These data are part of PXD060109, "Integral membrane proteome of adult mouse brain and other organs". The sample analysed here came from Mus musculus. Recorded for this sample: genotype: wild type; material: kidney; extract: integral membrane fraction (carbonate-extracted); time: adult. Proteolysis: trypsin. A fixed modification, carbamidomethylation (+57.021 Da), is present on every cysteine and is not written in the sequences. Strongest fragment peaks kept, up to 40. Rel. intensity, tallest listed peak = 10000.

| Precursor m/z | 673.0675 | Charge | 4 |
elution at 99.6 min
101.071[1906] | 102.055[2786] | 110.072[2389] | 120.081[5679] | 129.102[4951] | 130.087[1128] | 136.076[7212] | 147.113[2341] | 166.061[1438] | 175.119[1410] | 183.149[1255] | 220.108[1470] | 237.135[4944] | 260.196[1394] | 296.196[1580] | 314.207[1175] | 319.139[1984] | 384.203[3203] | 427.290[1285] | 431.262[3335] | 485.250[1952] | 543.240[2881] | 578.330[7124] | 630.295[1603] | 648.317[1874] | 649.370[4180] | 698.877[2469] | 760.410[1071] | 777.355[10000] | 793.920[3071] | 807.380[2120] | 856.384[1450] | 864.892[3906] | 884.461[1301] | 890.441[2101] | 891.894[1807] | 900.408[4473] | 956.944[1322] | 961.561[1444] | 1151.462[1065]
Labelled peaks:
147.113 → y1+ +K
260.196 → y2+ +L
431.262 → y4+ +GN
578.330 → y5+ +F
649.370 → y6+ +A
807.380 → y13++
864.892 → y14++ +D
900.408 → y15++ +A
956.944 → y16++ +I
237.135 → b2+ +VH
384.203 → b3+ +F
485.250 → b4+ +T
648.317 → b5+ +Y
777.355 → b6+ +E
890.441 → b7+ +I
129.102 → y1-H2O+
130.087 → y1-NH3+
856.384 → y14-NH3++
891.894 → y15-NH3++
319.139 → internal FGN
101.071 → imm(Q)
102.055 → imm(E)
110.072 → imm(H)
120.081 → imm(F)
136.076 → imm(Y)
Top hit: VHFTYEIADCNREYNQAFGNLK (prob. 99%)
Modified residues: only the fixed ones
Molecular formula: C119H173N33O37S
Mass error: +0.7 ppm
Share of listed intensity explained: 78%
Bonds covered: 13 of 21
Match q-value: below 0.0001
From protein: Cubilin (Cubn, Q9JLB4)
Position in protein: 3386-3407
Protein's organism: Mus musculus
Order not fixed by the main ion series: V1-H2, C10-Q16, G19-N20